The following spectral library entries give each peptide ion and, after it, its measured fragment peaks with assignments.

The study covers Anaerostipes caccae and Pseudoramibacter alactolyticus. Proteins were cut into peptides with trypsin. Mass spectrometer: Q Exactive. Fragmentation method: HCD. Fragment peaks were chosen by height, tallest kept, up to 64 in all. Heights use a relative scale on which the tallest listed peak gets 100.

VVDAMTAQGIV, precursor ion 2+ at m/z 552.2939
84.045 5 immonium Q-NH3
84.081 3
86.097 100 immonium L/I
101.071 7 immonium Q
104.053 3 immonium M
118.087 25 y1
120.081 3
129.066 2
129.102 5
136.076 2
143.118 16 int. GI-CO
171.113 8 int. GI
171.149 33 a2
173.092 2 int. TA
186.088 4 int. QG
187.071 1 int. DA
199.144 16 b2
200.103 6 int. AQ
231.170 4 y2
257.125 3 int. AQG
286.139 4 int. VDA
299.171 3 int. QGI
301.150 4 int. TAQ
304.133 2 int. AMT
314.172 8 b3
318.112 3 int. DAM
335.666 5
341.146 2
342.213 1
344.671 3
353.182 2
357.216 1 a4
358.172 5 int. TAQG
370.207 2 int. AQGI
385.208 7 b4
398.240 2 y4-H2O
401.149 4
417.182 5 int. VDAM
419.157 2 int. DAMT
440.252 1
443.261 2
468.246 2
472.183 4
489.213 2
490.194 2
500.216 3
516.248 3 b5
518.226 3
539.280 3
560.248 1
571.254 2
589.265 3
599.287 4 b6-H2O
617.298 5 b6
657.261 3
670.326 5 b7-H2O
675.277 8
688.330 3 b7
760.354 2
774.339 4
855.391 3
855.545 1
873.415 9 b9
874.404 3
Est. probability: 99%

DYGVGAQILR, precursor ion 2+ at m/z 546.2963
84.045 7 immonium Q-NH3
84.081 4
85.040 4
86.097 23 immonium L/I
87.056 2
88.040 3 a1
101.071 25 immonium Q
110.072 4
120.081 8
129.066 3 int. GA
129.102 22 int. GV-CO
130.087 2
136.066 3
136.076 20 immonium Y
143.118 2
145.061 2
145.097 14
147.113 6
155.081 2
157.097 6 int. GV
157.134 2
158.092 2 y1-NH3
173.092 7
175.119 15 y1
185.128 2
187.144 8
190.119 2
191.081 4
196.145 2
197.128 4
200.103 4 int. AQ
206.081 3
214.156 3 int. QI-CO
215.139 2
221.093 3 int. YG
226.154 3
233.092 5
233.165 2
242.149 3 int. QI
244.165 29
251.102 100 a2
257.125 6 int. GAQ
279.097 35 b2
288.203 3 y2
301.150 5
318.181 2
336.118 42 b3
370.208 4 int. GAQI
401.285 4 y3
407.192 2
434.209 4
512.319 2 y4-NH3
529.355 7
600.381 10 y5
640.370 2
657.404 94 y6
676.360 5
677.364 6
756.475 14 y7
790.449 3
796.455 2
813.494 62 y8
901.476 3
986.540 3
Est. probability: 99%

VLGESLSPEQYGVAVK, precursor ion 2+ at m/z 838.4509
120.081 9
129.102 9 y1-H2O
136.075 5 immonium Y
139.934 5
147.112 6 y1
155.766 5
155.931 5
171.113 7 int. LG
185.165 49 a2
187.071 5 int. GE
213.159 25 b2
244.092 18
256.094 9 int. GES-H2O
270.182 11 b3
274.104 11 int. GES
300.155 7 int. LGE
310.858 7
317.219 8 y3
355.161 13 int. PEQ
369.177 11
371.231 12 a4
387.187 12 int. LGES
399.222 8 b4
454.268 7
473.307 14 y5
516.841 7
622.289 7
636.373 17 y6
646.332 7
745.340 11
761.347 9
764.429 13 y7
832.367 9
990.525 100 y9
1059.558 10 y10-H2O
1077.553 83 y10
1190.647 19 y11
1277.680 31 y12
1370.594 8
1463.739 26 y14
Est. probability: 99%

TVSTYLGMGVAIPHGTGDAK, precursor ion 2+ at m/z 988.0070
136.075 7 immonium Y
143.982 3
143.995 4
173.129 10 a2
178.501 4
185.285 4
193.694 4
201.124 12 b2
218.150 5 y2
265.117 6 int. TY
320.245 5
353.187 6
371.192 12 b4-H2O
498.354 6
534.261 7 b5-H2O
548.270 17 y6
565.238 8 int. PHGTGD
647.335 7 b6-H2O
685.330 7 y7
695.305 7
704.370 7 b7-H2O
764.373 12 y8-H2O
782.380 100 y8
895.457 12 y9
966.502 16 y10
1065.552 7
1122.593 29 y12
1253.647 8 y13
1310.655 57 y14
1348.951 7
1423.725 22 y15
1586.807 8 y16
Est. probability: 99%